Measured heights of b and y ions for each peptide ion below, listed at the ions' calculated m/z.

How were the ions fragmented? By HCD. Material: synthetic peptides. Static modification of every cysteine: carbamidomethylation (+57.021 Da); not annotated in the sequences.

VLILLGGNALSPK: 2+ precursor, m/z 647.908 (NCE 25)
213.1598 41 b2
244.1656 13 y2
326.2438 49 b3
331.1976 19 y3
428.7480 3 y9²⁺
439.3279 44 b4
444.2816 2 y4
485.2900 3 y10²⁺
515.3188 1 y5
541.8320 11 y11²⁺
552.4119 15 b5
609.4334 3 b6
629.3617 2 y6
686.3832 15 y7
743.4046 100 y8
851.5349 4 b9
856.4887 55 y9
964.6190 3 b10
969.5728 34 y10
1051.6510 2 b11
1082.6569 15 y11

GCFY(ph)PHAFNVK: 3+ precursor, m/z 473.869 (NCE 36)
147.1128 84 y1
218.0594 39 b2
246.1812 34 y2
358.1979 100 y6²⁺
360.2242 16 y3
406.7243 54 y7²⁺
507.2926 37 y4
528.2391 31 y8²⁺
578.3297 77 y5
601.7734 13 y9²⁺
715.3886 35 y6
812.4413 86 y7

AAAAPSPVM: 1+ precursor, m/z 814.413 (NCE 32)
143.0815 6 b2
214.1186 35 b3
249.1267 6 y2
285.1557 20 b4
346.1795 100 y3
382.2085 5 b5
433.2115 15 y4
469.2405 4 b6
530.2643 53 y5
601.3014 8 y6
665.3617 3 b8

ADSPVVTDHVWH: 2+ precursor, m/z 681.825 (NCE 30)
156.0768 62 y1
187.0713 26 b2
274.1034 19 b3
342.1561 34 y2
371.1561 12 b4
441.2245 10 y3
447.2169 8 y7²⁺
470.2245 19 b5
496.7511 8 y8²⁺
545.2775 100 y9²⁺
569.2930 8 b6
578.2834 22 y4
588.7935 53 y10²⁺
646.3069 7 y11²⁺
693.3104 17 y5
794.3580 59 y6
893.4265 61 y7
922.4265 6 b9
992.4948 19 y8
1021.4949 15 b10
1089.5476 19 y9
1176.5796 4 y10
1207.5742 6 b11

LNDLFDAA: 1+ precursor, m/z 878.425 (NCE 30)
161.0921 3 y2
228.1343 11 b2
276.1190 1 y3
343.1612 100 b3
456.2453 8 b4
603.3137 3 b5
718.3406 3 b6

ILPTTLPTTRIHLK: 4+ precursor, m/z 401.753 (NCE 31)
147.1128 25 y1
227.1754 16 b2
260.1969 14 y2
322.5345 17 y8³⁺
384.2480 3 y6²⁺
397.2558 3 y3
434.7718 13 y7²⁺
459.9453 5 y12³⁺
483.2982 100 y8²⁺
526.3235 6 b5
539.8402 7 y9²⁺
590.3641 6 y10²⁺
640.8879 10 y11²⁺
767.4886 5 y6
837.5081 7 b8
868.5363 8 y7
965.5891 19 y8

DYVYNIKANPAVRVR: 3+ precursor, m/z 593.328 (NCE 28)
175.1190 2 y1
279.0975 54 b2
378.1660 21 b3
441.7670 10 y8²⁺
505.8145 31 y9²⁺
562.3566 23 y10²⁺
619.3780 54 y11²⁺
700.9097 100 y12²⁺
750.4439 42 y13²⁺

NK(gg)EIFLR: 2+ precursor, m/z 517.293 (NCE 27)
175.1190 16 y1
288.2030 12 y2
300.1610 3 b4²⁺
357.1881 33 b2
435.2714 43 y3
460.2716 61 y6²⁺
486.2307 12 b3
548.3555 42 y4
599.3148 7 b4
677.3981 100 y5
746.3832 3 b5
859.4672 3 b6
919.5359 7 y6

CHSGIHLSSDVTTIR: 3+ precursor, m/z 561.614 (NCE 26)
175.1190 6 y1
288.2030 1 y2
298.0968 33 b2
346.6503 81 b6²⁺
385.1289 2 b3
389.2507 5 y3
403.1923 32 b7²⁺
446.7083 26 b8²⁺
490.2244 4 b9²⁺
490.2984 22 y4
496.2746 2 y9²⁺
547.7378 20 b10²⁺
555.2344 19 b5
564.8040 13 y10²⁺
589.3668 24 y5
597.2720 8 b11²⁺
649.8568 9 y12²⁺
692.2933 29 b6
693.3728 59 y13²⁺
704.3937 27 y6
761.9023 5 y14²⁺
791.4258 49 y7
878.4578 100 y8
991.5419 27 y9

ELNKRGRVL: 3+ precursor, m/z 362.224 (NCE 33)
132.1019 6 y1
231.1703 3 y2
300.7007 14 y5²⁺
364.7481 33 y6²⁺
421.7696 100 y7²⁺
427.7514 13 b7²⁺
444.2929 19 y4
477.2856 8 b8²⁺
478.3116 35 y8²⁺

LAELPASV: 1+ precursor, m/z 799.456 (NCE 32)
185.1284 28 b2
205.1183 12 y2
276.1554 5 y3
314.1711 63 b3
373.2082 100 y4
427.2551 8 b4
486.2922 10 y5
524.3079 3 b5
595.3450 2 b6
682.3770 2 b7

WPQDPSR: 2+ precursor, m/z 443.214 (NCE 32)
175.1190 7 y1
262.1510 2 y2
284.1393 6 b2
350.1747 57 y6²⁺
359.2037 100 y3
412.1979 2 b3
474.2307 26 y4
527.2249 2 b4
602.2892 26 y5
699.3420 79 y6

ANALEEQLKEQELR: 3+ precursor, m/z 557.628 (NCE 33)
175.1190 18 y1
186.0873 80 b2
257.1244 32 b3
288.2030 14 y2
370.2085 1 b4
401.7245 9 y6²⁺
417.2456 8 y3
458.2665 6 y7²⁺
499.2693 2 b9²⁺
522.2958 12 y8²⁺
545.3042 18 y4
586.8171 35 y9²⁺
651.3384 100 y10²⁺
674.3468 42 y5
707.8804 66 y11²⁺
743.3990 75 y12²⁺
748.8832 3 b13²⁺
800.4205 8 y13²⁺
802.4418 35 y6
915.5258 20 y7
1043.5844 7 y8
1172.6270 5 y9
1301.6696 3 y10